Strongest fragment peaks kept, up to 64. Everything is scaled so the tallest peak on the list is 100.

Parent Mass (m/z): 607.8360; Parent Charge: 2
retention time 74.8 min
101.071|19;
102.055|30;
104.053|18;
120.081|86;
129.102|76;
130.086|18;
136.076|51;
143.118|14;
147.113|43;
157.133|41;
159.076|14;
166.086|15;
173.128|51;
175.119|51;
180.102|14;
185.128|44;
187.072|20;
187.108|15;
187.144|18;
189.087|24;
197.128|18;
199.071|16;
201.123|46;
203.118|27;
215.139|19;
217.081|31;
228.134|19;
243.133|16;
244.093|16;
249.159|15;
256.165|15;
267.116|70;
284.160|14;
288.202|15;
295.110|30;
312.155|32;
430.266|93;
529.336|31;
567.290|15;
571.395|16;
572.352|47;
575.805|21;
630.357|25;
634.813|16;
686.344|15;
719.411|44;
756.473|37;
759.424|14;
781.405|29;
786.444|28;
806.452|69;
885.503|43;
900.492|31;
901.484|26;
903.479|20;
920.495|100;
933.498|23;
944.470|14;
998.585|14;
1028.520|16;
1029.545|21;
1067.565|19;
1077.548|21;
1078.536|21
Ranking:
  DTLENIVPSVK, probability 99%
Modifications: none
Molecular formula: C53H91N13O19
Precursor error: +1.7 ppm
Bond coverage: 5 of 10
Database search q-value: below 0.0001
Taxon: Bacteroides intestinalis
Peak labels: 147.113: y1 | 430.266: y4 | 529.336: y5 | 885.503: y8 | 998.585: y9 | 217.081: b2 | 686.344: b6 | 129.102: y1-18 | 130.086: y1-17 | 256.165: y5-18^2+ | 199.071: b2-18 | 312.155: b3-18 | 189.087: a2 | 284.160: VPS internal | 102.055: imm. E
Likely also present: M(+15.99)FNSFGNILR [z=2] - 175.119: y1 | 288.202: y2 | 295.110: b2 | 572.352: y5 | 806.452: y7 | 920.495: y8 | 1067.565: y9

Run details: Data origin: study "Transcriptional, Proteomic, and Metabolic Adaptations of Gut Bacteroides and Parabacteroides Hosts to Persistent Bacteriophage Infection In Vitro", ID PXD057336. Proteolysis was carried out with trypsin. For these measurements the instrument was Orbitrap Exploris 480 and fragmentation was done by HCD.